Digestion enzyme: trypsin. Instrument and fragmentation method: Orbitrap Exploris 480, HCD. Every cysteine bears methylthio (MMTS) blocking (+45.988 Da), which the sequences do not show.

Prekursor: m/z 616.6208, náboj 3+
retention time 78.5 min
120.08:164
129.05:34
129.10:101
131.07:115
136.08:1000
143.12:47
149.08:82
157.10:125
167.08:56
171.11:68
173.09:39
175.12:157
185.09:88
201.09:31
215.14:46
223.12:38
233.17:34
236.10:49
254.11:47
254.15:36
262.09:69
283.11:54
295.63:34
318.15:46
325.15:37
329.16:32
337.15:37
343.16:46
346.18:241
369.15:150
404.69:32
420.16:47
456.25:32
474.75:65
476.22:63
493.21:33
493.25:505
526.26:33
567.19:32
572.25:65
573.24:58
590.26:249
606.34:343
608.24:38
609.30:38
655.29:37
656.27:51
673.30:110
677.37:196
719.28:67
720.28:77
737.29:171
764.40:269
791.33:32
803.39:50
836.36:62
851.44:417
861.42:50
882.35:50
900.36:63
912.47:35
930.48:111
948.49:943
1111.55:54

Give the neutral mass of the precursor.
Applying (m/z − 1.00728) × 3 yields 1846.841 Da.

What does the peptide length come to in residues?
The peptide has 17 residues.

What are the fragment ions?
175.12 -> y1, 346.18 -> y3, 493.25 -> y4, 606.34 -> y5, 677.37 -> y6, 764.40 -> y7, 851.44 -> y8, 948.49 -> y9, 474.75 -> y9²⁺, 1111.55 -> y10, 171.11 -> b2, 318.15 -> b3, 590.26 -> b6, 737.29 -> b7, 900.36 -> b8, 329.16 -> y3-NH3, 930.48 -> y9-H2O, 254.15 -> b3-CH4SO, 526.26 -> b6-CH4SO, 572.25 -> b6-H2O, 573.24 -> b6-NH3, 673.30 -> b7-CH4SO, 719.28 -> b7-H2O, 836.36 -> b8-CH4SO, 882.35 -> b8-H2O, 143.12 -> a2, 157.10 -> internal PS-CO, 167.08 -> internal PS-H2O, 185.09 -> internal PS, 262.09 -> internal NM(ox), 343.16 -> internal PSSA, 420.16 -> internal M(ox)GTN, 456.25 -> internal PSSAL, 120.08 -> immonium F, 136.08 -> immonium Y

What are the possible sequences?
LGM(ox)GTNM(ox)YPSSALFGNR 0.90

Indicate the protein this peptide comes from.
Plasma membrane ATPase (Mp_3g12390, A0AAF6B024), residues 529 to 545; number of other genes with the same peptide: 1.

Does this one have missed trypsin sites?
No, none.

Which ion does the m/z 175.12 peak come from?
The signal at m/z 175.12 is annotated y1: the last residue (R), charge 1+.